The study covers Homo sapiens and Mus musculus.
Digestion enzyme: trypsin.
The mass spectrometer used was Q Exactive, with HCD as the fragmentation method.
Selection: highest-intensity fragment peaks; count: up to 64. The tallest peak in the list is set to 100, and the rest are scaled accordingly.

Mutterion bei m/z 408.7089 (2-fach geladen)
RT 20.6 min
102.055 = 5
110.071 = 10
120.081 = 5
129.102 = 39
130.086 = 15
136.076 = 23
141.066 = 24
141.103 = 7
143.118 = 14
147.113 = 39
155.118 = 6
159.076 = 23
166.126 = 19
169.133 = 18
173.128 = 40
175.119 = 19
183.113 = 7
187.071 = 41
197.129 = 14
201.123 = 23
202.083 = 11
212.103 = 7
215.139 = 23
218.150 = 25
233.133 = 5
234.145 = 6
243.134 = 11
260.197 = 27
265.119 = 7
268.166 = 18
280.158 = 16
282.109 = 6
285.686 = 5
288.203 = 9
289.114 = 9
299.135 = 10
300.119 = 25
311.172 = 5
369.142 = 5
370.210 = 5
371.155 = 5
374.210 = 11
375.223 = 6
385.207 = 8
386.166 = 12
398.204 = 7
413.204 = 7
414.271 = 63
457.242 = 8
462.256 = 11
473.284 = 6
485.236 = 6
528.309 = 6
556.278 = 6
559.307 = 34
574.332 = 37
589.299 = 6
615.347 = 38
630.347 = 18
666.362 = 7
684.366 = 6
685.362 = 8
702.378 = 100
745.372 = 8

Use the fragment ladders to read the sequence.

Precursor record: m/z 408.7089 | charge 2+ | neutral mass 815.403 Da.

y series, read from the C-terminus, beginning at water plus a proton (19.018):
y1 147.113: +128.095 = K
y2 260.197: +113.084 = L/I
y3 375.223: +115.026 = D
y4 462.256: +87.033 = S
y5 559.307: +97.051 = P
y6 630.347: +71.040 = A
y7 745.372: +115.025 = D
From the final y ion to the whole peptide (MH+): 71.04 = A

With a calculated mass of 815.402 Da, ADAPSDLK is the matched peptide. Telling L from I takes more than these masses.

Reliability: 99%
Interpreted peaks: b2 187.071, y1 147.113, y1-H2O 129.102, y5 559.307, y2 260.197, PSD internal 300.119, a2 159.076, y6 630.347, y5 2+ 280.158, y1-NH3 130.086, y4 462.256, y7 745.372, PSDL internal 413.204, y3 375.223, PSD-H2O internal 282.109, DAPS internal 371.155